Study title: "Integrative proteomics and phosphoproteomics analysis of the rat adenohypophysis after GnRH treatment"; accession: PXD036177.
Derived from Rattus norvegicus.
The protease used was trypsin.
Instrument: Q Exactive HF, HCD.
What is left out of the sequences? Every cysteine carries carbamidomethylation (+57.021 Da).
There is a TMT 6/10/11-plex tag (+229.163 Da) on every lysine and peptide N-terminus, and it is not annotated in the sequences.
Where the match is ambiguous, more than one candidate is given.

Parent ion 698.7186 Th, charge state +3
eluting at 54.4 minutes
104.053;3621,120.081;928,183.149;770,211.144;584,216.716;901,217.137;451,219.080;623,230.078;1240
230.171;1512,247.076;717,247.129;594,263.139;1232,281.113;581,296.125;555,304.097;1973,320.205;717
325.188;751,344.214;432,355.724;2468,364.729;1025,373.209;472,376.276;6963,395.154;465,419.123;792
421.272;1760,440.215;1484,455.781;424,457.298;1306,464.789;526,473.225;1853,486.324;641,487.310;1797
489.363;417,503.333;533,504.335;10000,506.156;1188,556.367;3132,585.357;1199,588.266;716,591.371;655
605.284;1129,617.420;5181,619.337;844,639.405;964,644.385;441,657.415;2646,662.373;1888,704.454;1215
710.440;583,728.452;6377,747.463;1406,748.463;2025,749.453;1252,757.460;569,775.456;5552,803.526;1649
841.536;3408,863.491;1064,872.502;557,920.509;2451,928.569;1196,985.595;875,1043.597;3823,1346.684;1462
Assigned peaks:
y1 +K	376.28
y2 +Q	504.34
y3 +L	617.42
y4 +M	748.46
y5 +D	863.49
y6 +G	920.51
b1 +N	344.21
b2 +L	457.30
b3 +V	556.37
b4 +T	657.42
b5 +A	728.45
b6 +L	841.54
b7 +S	928.57
b8 +D	1043.60
b11 +MGD	1346.68
y2-H2O	486.32
y2-NH3	487.31
b4-H2O	639.41
b5-H2O	710.44
int. DM-CO	219.08
int. DM	247.08
int. DMG	304.10
int. TALS	373.21
int. DMGD	419.12
imm. M	104.05
whole tag	230.17
Candidate sequences:
#1 NLVTALSDMGDMLQK - almost certain
Mods: only the fixed ones; Elemental formula: C84[13C]8H158N20[15N]2O28S2; Theoretical neutral mass: 2093.1266 Da; Precursor mass error: +3.5 ppm; From protein: Collagen alpha-1(XV) chain (Col15a1, A6IJD5); Protein positions: 1132-1146; Precursor neutral mass: 2093.134 Da